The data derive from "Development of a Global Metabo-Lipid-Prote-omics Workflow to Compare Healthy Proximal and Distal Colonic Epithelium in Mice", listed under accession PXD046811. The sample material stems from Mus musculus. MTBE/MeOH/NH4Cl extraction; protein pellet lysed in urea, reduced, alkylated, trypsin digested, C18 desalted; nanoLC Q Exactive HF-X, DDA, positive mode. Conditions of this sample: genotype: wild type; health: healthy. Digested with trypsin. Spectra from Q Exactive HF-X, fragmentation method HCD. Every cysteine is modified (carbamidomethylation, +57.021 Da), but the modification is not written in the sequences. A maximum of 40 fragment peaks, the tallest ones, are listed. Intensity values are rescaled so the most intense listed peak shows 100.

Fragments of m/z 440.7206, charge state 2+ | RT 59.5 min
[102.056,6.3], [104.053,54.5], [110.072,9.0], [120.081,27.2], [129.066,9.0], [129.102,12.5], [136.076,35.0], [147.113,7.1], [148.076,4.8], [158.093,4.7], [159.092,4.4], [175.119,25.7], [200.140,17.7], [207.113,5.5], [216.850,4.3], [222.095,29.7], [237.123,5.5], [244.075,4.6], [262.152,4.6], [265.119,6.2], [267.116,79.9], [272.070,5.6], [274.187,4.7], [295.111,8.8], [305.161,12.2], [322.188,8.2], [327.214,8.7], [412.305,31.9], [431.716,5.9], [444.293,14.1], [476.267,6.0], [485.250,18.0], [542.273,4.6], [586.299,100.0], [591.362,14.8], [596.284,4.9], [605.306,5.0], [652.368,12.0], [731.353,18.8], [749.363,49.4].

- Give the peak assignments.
  y1 +R 175.119, y2 +V 274.187, y4 +GL 444.293, y5 +F 591.362, y1-NH3 158.093, b2-H2O 272.070, a1 102.056, p-H2O++ 431.716, Imm-F 120.081

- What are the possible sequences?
  ECFGLVR
Confidence: very high
Other candidates: nothing close

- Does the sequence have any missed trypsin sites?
  None present.

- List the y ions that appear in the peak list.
  y1, y2, y4 and y5.

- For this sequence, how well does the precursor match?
  A theoretical m/z of 440.7209 puts the error at -0.7 ppm.